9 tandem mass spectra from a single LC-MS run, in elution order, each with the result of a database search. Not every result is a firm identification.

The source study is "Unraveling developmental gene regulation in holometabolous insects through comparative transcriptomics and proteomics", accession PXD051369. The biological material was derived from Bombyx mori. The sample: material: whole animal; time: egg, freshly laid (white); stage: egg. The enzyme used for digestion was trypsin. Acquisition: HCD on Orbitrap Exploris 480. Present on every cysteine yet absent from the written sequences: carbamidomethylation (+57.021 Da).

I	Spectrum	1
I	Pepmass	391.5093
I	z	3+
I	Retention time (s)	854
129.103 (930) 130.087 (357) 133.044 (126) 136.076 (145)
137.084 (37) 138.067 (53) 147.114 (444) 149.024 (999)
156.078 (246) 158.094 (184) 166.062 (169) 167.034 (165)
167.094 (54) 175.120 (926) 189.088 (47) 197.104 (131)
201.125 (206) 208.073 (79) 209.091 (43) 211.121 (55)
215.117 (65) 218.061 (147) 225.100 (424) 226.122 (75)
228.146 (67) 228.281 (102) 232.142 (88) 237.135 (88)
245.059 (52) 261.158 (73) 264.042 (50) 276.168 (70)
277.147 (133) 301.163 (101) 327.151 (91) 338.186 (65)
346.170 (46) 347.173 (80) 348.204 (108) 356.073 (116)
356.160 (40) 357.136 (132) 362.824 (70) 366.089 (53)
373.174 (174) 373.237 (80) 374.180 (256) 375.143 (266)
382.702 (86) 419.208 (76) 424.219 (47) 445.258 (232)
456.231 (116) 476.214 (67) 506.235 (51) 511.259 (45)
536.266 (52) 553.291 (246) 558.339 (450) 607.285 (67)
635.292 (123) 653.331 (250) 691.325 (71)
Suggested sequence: no peptide assigned

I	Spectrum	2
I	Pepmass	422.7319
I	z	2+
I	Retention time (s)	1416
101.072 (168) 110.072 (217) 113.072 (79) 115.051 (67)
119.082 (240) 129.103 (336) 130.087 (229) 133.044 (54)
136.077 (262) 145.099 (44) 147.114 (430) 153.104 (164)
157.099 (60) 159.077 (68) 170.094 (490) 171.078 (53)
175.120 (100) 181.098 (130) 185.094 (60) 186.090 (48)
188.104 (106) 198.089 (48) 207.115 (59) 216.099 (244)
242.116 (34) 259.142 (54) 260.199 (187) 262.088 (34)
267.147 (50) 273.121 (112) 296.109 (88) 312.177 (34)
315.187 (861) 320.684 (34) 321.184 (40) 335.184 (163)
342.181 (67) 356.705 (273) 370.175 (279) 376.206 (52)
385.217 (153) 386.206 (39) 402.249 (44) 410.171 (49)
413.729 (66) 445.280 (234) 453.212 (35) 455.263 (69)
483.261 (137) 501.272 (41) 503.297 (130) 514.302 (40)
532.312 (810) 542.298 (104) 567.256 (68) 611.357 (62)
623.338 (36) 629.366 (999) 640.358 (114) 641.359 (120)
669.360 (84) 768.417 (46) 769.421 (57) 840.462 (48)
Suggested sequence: GGTPSGQLK (very likely)
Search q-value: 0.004
Explained peaks: 101.072: imm Q, 115.051: b(2), 129.103: y(1)-H2O, 130.087: y(1)-NH3, 147.114: y(1), 157.099: int. PS-CO, 159.077: int. GT, 185.094: int. PS, 186.090: int. GQ, 188.104: a(3), 198.089: b(3)-H2O, 216.099: b(3), 242.116: int. PSG, 260.199: y(2), 273.121: int. SGQ, 315.187: y(6)++, 356.705: y(7)-H2O++, 370.175: int. PSGQ, 385.217: y(8)-H2O++, 386.206: int. SGQL, 413.729: prec-H2O++, 445.280: y(4), 483.261: int. PSGQL, 514.302: y(5)-H2O, 532.312: y(5), 567.256: b(7)-H2O, 611.357: y(6)-H2O, 629.366: y(6), 769.421: y(8)-H2O
Probable co-eluting peptide: TCYAQHTQVR [z=3] - 175.120: y(1), 262.088: b(2), 402.249: y(3), 503.297: y(4), 640.358: y(5), 768.417: y(6)

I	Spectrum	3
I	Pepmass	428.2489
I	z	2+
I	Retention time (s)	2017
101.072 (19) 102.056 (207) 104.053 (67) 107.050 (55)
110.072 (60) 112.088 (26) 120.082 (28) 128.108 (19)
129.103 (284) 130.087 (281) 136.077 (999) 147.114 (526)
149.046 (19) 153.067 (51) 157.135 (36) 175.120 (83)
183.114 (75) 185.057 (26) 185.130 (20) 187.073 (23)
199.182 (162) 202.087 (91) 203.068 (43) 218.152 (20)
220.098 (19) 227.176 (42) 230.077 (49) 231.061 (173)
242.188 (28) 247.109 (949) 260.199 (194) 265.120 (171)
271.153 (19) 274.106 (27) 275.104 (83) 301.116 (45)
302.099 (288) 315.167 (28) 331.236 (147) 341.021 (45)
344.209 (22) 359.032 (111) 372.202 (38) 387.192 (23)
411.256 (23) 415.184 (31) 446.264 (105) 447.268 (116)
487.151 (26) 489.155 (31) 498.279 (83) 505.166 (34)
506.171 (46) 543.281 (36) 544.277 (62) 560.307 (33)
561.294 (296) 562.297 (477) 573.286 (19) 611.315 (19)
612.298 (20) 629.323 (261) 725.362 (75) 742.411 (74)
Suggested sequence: IIMSHVR (likely)
Explained peaks: 104.053: imm M, 110.072: imm H, 112.088: imm R-NH3, 175.120: y(1), 199.182: a(2), 227.176: b(2), 315.167: y(5)++, 411.256: y(3), 498.279: y(4), 611.315: y(5)-H2O, 612.298: y(5)-NH3, 629.323: y(5), 742.411: y(6)

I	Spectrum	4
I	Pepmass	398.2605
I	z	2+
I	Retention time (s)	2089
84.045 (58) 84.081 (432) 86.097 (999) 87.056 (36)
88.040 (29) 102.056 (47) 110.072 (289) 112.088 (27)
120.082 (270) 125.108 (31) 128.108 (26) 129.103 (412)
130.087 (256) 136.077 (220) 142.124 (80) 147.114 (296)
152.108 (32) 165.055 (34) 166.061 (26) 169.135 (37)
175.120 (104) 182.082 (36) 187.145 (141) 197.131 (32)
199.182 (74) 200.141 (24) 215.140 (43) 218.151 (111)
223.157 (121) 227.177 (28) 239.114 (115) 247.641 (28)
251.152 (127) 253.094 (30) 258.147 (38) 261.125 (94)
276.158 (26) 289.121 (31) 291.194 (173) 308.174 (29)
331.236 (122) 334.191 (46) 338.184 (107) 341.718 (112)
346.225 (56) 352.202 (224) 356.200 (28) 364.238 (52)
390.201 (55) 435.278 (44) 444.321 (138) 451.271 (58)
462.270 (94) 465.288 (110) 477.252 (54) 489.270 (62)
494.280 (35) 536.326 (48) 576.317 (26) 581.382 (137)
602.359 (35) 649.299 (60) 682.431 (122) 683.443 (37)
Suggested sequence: LTHILAK (very likely)
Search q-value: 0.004
Explained peaks: 84.081: imm K-NH3, 86.097: imm L/I, 110.072: imm H, 129.103: y(1)-H2O, 130.087: y(1)-NH3, 147.114: y(1), 187.145: a(2), 197.131: b(2)-H2O, 199.182: int. IL-CO, 200.141: y(2)-H2O, 215.140: b(2), 218.151: y(2), 223.157: int. HI-CO, 227.177: int. IL, 239.114: int. TH, 251.152: int. HI, 291.194: y(5)++, 331.236: y(3), 334.191: b(3)-H2O, 341.718: y(6)++, 352.202: b(3), 364.238: int. HIL, 435.278: int. HILA, 444.321: y(4), 465.288: b(4), 581.382: y(5), 682.431: y(6)

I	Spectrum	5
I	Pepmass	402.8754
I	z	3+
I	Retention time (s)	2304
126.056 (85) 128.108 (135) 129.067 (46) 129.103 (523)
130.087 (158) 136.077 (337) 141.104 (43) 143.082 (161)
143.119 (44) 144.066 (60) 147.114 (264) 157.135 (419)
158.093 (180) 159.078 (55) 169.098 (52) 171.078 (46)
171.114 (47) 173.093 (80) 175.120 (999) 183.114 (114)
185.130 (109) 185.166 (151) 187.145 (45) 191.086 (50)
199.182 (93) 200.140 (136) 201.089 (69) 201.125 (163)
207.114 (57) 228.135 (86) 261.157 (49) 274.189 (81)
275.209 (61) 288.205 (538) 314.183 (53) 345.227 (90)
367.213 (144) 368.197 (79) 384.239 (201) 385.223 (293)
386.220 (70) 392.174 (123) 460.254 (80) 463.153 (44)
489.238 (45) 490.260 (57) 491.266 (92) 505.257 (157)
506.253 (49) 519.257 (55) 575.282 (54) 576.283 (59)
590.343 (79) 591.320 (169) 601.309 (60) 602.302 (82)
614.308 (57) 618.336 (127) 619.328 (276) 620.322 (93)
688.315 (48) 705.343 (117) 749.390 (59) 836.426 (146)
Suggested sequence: AAEVSMEDVKK (very likely)
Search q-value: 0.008
Explained peaks: 129.103: y(1)-H2O, 130.087: y(1)-NH3, 143.082: b(2), 147.114: y(1), 275.209: y(2), 749.390: y(6), 836.426: y(7)

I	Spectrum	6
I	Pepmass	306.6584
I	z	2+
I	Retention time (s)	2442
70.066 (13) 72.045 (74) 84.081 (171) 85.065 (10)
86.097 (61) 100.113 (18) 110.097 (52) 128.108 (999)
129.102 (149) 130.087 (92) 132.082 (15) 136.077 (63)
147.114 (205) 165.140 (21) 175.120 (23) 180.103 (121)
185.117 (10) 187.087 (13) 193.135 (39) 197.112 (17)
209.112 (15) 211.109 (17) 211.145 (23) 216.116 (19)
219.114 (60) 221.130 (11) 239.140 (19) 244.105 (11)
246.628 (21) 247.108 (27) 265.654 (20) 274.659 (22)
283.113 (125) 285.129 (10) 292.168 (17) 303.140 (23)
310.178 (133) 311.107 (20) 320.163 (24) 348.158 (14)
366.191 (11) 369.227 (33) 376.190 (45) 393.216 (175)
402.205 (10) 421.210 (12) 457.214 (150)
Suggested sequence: unassigned

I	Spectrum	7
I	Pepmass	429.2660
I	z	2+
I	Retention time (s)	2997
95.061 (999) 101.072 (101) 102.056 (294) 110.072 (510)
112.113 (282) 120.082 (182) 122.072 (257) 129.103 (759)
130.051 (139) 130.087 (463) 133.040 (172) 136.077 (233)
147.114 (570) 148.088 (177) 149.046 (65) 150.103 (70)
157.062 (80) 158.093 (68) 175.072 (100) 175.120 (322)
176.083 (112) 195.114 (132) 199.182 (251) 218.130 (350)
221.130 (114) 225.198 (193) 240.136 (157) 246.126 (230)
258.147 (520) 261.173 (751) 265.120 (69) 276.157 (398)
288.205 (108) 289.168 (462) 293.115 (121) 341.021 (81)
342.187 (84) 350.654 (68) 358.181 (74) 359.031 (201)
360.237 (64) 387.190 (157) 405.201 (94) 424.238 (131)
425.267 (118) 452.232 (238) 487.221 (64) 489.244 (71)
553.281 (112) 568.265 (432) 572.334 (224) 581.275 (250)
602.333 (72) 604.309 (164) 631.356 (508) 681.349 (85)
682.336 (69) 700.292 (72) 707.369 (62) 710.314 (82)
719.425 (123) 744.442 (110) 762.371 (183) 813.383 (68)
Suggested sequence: IISLQQR (toss-up)
Explained peaks: 101.072: imm Q, 158.093: y(1)-NH3, 175.120: y(1), 199.182: a(2), 631.356: y(5), 744.442: y(6)

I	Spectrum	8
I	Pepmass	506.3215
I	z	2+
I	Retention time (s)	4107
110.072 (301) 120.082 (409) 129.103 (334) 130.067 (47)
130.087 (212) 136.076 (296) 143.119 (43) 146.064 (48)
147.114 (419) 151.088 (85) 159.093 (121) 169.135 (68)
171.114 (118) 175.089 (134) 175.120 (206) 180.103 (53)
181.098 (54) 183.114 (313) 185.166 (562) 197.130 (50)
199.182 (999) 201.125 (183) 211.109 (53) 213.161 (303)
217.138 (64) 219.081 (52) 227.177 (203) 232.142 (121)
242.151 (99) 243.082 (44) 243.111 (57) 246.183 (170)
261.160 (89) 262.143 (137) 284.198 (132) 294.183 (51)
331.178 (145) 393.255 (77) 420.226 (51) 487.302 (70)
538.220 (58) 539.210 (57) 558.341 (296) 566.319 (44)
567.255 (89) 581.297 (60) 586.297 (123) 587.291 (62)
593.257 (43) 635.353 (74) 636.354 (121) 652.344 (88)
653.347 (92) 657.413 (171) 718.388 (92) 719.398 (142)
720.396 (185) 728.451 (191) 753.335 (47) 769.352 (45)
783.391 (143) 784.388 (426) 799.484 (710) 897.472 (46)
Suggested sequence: LVAAVAAQLR (very likely)
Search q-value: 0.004
Explained peaks: 175.120: y(1), 185.166: a(2), 213.161: b(2), 242.151: int. VAA, 284.198: b(3), 487.302: y(4), 558.341: y(5), 657.413: y(6), 728.451: y(7), 799.484: y(8)

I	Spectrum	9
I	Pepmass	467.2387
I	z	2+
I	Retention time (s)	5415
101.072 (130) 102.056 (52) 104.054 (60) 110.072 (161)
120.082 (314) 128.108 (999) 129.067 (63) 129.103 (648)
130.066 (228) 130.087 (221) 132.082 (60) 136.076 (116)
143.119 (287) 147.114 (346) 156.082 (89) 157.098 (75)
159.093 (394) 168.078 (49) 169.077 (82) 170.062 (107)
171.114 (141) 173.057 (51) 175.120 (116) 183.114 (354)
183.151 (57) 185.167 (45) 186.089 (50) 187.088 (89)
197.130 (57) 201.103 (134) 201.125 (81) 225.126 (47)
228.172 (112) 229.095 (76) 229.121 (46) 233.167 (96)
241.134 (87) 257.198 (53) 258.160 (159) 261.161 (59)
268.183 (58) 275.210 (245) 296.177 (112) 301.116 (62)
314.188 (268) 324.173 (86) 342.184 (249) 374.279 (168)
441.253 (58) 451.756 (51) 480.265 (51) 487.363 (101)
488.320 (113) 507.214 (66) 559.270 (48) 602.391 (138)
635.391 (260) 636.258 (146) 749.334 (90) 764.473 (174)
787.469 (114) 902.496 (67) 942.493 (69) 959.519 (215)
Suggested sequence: unknown